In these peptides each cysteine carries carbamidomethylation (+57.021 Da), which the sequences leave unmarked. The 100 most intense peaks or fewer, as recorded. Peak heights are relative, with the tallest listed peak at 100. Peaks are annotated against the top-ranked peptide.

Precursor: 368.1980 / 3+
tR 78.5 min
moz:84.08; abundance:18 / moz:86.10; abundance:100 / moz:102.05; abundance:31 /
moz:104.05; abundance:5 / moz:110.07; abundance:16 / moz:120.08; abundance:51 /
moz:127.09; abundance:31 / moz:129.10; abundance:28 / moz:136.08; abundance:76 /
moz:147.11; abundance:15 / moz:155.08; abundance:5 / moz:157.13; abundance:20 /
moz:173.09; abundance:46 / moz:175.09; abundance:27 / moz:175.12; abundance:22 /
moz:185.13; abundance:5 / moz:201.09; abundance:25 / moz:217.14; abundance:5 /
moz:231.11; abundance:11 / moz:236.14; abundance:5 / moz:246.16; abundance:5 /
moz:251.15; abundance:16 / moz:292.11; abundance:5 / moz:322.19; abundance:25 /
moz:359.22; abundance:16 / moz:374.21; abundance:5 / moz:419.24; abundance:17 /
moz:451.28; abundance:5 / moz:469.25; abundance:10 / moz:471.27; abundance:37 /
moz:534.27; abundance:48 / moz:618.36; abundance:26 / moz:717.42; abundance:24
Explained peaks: 175.12 (y1 +R) | 246.16 (y2 +A) | 374.21 (y3 +Q) | 471.27 (y4 +P) | 236.14 (y4++) | 251.15 (b2 +LH) | 322.19 (b3 +A) | 469.25 (b4 +F) | 86.10 (imm(L/I)) | 110.07 (imm(H)) | 120.08 (imm(F)) | 136.08 (imm(Y))
ID: LHAFYPQAR, 0.99
PTMs: none; Formula: C52H75N15O12; Calculated mass: 1101.5720 Da; Intensity explained: 47%; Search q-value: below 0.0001; Protein: Tryptophan 2-monooxygenase (PP_4983, Q88D45); Location: 372-380; Observed mass: 1101.572 Da; Order not shown by the fragments: L1-H2

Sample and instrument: Organism(s): Pseudomonas putida KT2440. The sample: strain: PaW85 (KT2440 isogenic); material: whole cells; genotype: wild type; medium: M9 glucose + casamino acids; time: mid-log phase. The proteins had been digested by trypsin. Instrument of acquisition: LTQ Orbitrap XL.